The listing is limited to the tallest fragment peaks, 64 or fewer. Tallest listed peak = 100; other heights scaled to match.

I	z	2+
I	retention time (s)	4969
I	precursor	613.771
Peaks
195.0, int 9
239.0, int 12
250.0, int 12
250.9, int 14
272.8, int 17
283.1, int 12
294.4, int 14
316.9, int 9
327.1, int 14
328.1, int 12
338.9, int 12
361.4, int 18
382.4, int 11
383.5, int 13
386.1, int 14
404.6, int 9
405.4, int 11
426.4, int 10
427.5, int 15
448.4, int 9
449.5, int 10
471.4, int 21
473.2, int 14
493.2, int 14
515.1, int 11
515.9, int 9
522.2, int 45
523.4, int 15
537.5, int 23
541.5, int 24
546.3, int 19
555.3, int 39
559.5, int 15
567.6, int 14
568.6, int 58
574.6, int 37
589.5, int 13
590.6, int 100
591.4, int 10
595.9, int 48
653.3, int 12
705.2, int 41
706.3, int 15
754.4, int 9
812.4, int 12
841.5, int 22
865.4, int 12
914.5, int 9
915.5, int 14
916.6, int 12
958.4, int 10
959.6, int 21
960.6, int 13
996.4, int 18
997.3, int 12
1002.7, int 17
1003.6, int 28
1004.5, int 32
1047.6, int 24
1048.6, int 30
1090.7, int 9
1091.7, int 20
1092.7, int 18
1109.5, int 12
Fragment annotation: b(3) at 386.1 | b(4) at 473.2 | y(4) at 522.2 | y(4) isotope at 523.4 | b(5) at 574.6 | y(5) at 653.3 | b(6) at 705.2 | b(6) isotope at 706.3 | y(6) at 754.4 | y(7) at 841.5 | b(7) at 865.4 | b(8) at 996.4 | b(8) isotope at 997.3 | b(9) at 1109.5
Interpretation: AQWSTMC[+57.0215]MLV - 0.99
Molecular formula: C52H83N13O15S3; Share of listed intensity explained: 23%; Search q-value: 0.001; Protein match: Histone acetyltransferase p300 (EP300, Q09472); Taxon: Homo sapiens; Measured neutral mass: 1225.527 Da; Specificity: one end was not made by the enzyme; Stretches of unproven order: A1-W3

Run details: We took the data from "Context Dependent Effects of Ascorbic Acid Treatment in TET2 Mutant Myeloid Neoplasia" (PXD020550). Sample from Homo sapiens. TET2 band excised from SDS-PAGE gel, destained, in-gel digested; LC-MS/MS on LTQ Orbitrap Elite; searched in Proteome Discoverer for lysine acetylation, label-free quantification of peptide peak areas. The sample was digested using trypsin. Instrument = LTQ Orbitrap Elite; fragmentation = CID. MS2 resolution: low (0.5 m/z tolerance).